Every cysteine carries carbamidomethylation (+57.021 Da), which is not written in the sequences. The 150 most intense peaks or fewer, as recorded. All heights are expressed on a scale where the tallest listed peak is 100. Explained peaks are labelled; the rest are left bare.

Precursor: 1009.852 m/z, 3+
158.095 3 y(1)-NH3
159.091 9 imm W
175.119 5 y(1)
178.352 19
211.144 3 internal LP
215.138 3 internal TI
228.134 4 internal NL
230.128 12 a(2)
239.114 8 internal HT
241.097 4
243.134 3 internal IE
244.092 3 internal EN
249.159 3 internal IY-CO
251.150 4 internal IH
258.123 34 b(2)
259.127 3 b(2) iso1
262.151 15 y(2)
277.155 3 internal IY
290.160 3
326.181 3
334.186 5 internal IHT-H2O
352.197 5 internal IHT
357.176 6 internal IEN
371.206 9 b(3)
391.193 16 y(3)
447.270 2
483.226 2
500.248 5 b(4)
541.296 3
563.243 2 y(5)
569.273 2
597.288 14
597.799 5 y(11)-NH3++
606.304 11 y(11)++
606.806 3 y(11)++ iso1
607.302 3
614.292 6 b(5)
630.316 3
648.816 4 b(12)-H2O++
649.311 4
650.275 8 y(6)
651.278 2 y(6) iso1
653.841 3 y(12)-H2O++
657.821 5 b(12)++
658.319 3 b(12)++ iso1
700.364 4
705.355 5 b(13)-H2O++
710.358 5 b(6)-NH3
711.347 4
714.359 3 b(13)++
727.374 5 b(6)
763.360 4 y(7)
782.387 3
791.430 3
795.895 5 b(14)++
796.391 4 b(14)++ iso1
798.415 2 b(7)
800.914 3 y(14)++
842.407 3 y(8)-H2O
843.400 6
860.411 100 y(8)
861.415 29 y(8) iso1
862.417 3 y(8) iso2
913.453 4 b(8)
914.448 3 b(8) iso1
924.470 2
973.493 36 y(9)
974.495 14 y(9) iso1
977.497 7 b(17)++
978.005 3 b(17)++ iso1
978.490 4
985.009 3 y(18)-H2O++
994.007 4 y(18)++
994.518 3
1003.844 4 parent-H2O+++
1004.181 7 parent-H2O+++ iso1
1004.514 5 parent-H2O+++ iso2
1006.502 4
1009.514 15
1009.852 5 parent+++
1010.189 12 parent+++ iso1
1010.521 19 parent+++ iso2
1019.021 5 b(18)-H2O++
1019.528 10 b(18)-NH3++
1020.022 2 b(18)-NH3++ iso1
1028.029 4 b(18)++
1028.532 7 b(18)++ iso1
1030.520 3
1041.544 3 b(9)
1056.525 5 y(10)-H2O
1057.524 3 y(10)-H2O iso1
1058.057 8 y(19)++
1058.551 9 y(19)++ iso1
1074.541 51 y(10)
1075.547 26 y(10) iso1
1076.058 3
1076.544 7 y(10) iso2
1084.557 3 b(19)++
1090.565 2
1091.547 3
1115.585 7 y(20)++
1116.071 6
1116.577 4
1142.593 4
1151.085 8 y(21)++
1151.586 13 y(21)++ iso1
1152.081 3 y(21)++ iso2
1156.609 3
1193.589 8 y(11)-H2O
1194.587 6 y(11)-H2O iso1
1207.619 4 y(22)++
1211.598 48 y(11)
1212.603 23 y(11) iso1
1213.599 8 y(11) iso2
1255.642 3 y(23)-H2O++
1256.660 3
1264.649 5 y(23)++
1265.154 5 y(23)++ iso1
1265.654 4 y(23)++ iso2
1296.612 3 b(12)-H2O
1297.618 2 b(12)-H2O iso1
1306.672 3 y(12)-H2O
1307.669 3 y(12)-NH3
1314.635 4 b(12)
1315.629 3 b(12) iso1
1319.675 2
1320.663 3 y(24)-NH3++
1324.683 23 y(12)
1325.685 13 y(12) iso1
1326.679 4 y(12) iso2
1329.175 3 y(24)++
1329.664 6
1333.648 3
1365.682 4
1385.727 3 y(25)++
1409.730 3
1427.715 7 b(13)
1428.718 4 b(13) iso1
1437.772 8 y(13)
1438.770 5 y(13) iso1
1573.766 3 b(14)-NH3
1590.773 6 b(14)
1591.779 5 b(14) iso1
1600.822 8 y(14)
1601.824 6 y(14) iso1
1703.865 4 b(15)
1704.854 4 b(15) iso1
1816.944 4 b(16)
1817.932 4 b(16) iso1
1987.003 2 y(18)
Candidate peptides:
#1 WAIENLADKGDTIYIIHTLPLSGDESR 0.99
Mods: none
Monoisotopic mass: 3026.5349 Da
Backbone bonds with an ion: 22 of 26
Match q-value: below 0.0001

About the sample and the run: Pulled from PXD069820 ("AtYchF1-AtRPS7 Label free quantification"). Taxonomy: Arabidopsis thaliana. Sample details: material: whole seedlings; time: 11 days old. The enzyme used for digestion was trypsin. Recorded with HCD fragmentation (instrument: Orbitrap Fusion Lumos).